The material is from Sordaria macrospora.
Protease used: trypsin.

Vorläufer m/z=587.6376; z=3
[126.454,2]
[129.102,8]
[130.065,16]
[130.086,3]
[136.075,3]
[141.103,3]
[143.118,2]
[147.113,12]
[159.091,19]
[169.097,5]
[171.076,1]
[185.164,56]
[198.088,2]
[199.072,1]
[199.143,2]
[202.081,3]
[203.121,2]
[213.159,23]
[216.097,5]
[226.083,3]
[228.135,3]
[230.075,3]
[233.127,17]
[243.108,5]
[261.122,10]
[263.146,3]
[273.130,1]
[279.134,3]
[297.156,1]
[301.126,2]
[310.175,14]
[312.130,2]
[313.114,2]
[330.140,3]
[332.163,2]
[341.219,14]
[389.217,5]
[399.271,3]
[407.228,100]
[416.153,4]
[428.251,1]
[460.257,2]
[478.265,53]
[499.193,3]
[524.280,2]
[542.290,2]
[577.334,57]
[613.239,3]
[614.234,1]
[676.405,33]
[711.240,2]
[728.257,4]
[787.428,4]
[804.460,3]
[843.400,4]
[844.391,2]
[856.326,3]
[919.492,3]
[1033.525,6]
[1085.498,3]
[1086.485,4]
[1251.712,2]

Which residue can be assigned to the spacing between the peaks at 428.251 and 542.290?
The gap amounts to 114.039; the matching residue is asparagine (N) at residue mass 114.043.

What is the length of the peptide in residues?
15 amino acid residues.

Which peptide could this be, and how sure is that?
1. LVQSNWDNQVVAPYK: confident, 99%

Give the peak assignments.
147.113 y(1)+
310.175 y(2)+
407.228 y(3)+
478.265 y(4)+
577.334 y(5)+
676.405 y(6)+
804.460 y(7)+
1033.525 y(9)+
213.159 b(2)+
341.219 b(3)+
428.251 b(4)+
542.290 b(5)+
843.400 b(7)+
1085.498 b(9)+
129.102 y(1)-H2O+
130.086 y(1)-NH3+
389.217 y(3)-H2O+
460.257 y(4)-H2O+
787.428 y(7)-NH3+
524.280 b(5)-H2O+
185.164 a(2)+
141.103 internal AP-CO
169.097 internal AP
198.088 internal QS-H2O
199.143 internal VV
202.081 internal SN
216.097 internal QS
228.135 internal VQ
230.075 internal DN
233.127 internal PY-CO
243.108 internal NQ
261.122 internal PY
312.130 internal QSN-H2O
330.140 internal QSN
332.163 internal APY
416.153 internal NWD
136.075 imm. Y
159.091 imm. W